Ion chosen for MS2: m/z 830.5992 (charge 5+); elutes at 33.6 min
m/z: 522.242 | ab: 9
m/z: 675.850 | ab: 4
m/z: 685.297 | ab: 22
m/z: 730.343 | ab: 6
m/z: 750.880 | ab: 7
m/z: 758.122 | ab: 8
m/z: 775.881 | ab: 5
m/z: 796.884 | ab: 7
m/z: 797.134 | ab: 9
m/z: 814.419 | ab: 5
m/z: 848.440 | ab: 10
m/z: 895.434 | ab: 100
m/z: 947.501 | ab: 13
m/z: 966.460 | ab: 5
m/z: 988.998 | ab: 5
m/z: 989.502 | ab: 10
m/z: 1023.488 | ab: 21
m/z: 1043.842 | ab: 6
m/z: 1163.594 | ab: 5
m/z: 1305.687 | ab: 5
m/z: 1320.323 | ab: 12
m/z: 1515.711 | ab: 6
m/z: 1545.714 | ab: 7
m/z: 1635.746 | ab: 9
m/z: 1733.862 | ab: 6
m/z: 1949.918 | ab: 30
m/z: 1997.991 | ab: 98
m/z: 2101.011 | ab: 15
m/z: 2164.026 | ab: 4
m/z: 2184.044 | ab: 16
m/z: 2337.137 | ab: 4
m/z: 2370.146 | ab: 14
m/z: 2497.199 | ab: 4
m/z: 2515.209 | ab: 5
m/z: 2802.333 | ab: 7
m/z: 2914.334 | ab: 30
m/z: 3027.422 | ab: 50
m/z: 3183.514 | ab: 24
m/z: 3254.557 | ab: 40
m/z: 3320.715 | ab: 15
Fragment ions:
- y4, 522.242
- y5 +Y, 685.297
- y7 +PL, 895.434
- y8 +A, 966.460
- y9 +G, 1023.488
- y19, 2101.011
- y23, 2515.209
- y28^3+, 989.502
- b16, 1733.862
- b18 +TD, 1949.918
- b20 +VN(deam), 2164.026
- b27, 2914.334
- b28 +L, 3027.422
- b30 +VG, 3183.514
- b31 +A, 3254.557
- y23-18, 2497.199
- b14-18, 1545.714
Peptide call: LRGEQMASYFGHSVAVTDVN(deam)GDGRHDLLVGAPLYMESR, probability 0.70
Neutral mass: 4147.960 Da

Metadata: The sample analysed here came from Homo sapiens. Leaflet tissue homogenised in T-PER with protease inhibitors, acetone precipitation, urea, DTT/iodoacetamide, trypsin digestion, C18 ZipTip desalting; nanoUHPLC C18 (Bruker Fifteen column), timsTOF Pro DDA-PASEF, positive mode. The enzyme used for digestion was trypsin.